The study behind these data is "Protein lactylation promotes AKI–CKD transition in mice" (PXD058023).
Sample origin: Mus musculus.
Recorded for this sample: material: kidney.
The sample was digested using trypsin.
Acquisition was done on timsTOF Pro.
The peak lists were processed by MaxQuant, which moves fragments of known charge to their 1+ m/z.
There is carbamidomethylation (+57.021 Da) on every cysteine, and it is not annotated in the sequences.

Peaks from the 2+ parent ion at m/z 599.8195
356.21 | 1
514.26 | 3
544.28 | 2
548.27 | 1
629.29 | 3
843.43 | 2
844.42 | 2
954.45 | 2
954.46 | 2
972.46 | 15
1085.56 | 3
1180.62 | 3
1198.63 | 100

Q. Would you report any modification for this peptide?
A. Yes. To be listed: hydroxyisobutyrylation on K4.

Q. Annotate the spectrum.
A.
514.26 y4
629.29 y5 +D
843.43 y6 +K(hib)
972.46 y7 +E
1085.56 y8 +L
356.21 b3 +LLE
954.45 y7-H2O
1198.63 p

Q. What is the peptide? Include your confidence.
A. LLEK(hib)DTHEK
Confidence: fairly high, 90%

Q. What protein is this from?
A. RUN and FYVE domain-containing protein 1 (Rufy1, Q8BIJ7), residues 441 to 449.

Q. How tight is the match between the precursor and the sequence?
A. The calculated m/z comes out at 599.8193, for an error of +0.3 ppm.

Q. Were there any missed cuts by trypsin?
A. None were missed.

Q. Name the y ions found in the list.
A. y4, y5, y6, y7 and y8.